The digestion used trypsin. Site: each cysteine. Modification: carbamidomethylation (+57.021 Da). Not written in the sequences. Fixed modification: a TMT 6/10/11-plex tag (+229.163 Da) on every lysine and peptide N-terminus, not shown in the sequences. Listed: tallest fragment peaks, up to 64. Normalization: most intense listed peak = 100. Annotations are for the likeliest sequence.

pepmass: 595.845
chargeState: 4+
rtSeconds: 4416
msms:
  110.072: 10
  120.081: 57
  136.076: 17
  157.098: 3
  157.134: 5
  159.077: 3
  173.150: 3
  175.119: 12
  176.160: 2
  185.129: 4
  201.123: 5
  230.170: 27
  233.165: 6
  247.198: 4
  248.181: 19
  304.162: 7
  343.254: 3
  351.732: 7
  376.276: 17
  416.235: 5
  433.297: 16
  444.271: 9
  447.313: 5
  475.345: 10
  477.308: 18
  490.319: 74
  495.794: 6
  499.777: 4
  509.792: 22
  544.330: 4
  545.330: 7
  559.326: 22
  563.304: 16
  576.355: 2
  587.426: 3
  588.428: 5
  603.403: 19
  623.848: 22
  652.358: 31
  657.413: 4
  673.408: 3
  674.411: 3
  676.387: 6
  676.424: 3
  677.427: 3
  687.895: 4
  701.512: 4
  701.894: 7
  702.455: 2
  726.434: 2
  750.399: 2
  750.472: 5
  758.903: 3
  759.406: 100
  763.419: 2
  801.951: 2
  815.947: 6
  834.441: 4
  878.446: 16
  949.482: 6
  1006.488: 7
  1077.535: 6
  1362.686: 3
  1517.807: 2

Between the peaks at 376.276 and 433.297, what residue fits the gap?
Here the gap is 57.021, a match for glycine (G) with its residue mass of 57.021.

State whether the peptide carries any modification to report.
No modifications to list.

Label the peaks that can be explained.
120.081: F immonium, 157.098: int(GV), 230.170: tag ion, 351.732: b2^2, 376.276: y1, 433.297: y2, 444.271: b4^2, 490.319: y3, 509.792: b5^2, 559.326: b6^2, 587.426: b1, 603.403: y4, 623.848: b7^2, 652.358: b8^2, 701.894: b9^2, 702.455: b2, 750.399: b10-H2O^2, 750.472: y5, 759.406: b10^2, 815.947: b11^2, 1517.807: b10

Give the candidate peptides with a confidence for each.
KDGQMVEGVDIFLGGK
Est. probability: 99%
Probably co-isolated: AAATISANSALIVK, 3+, precursor 596.71. Ions: 475.345: y2, 544.330: b4, 588.428: y3, 657.413: b5, 701.512: y4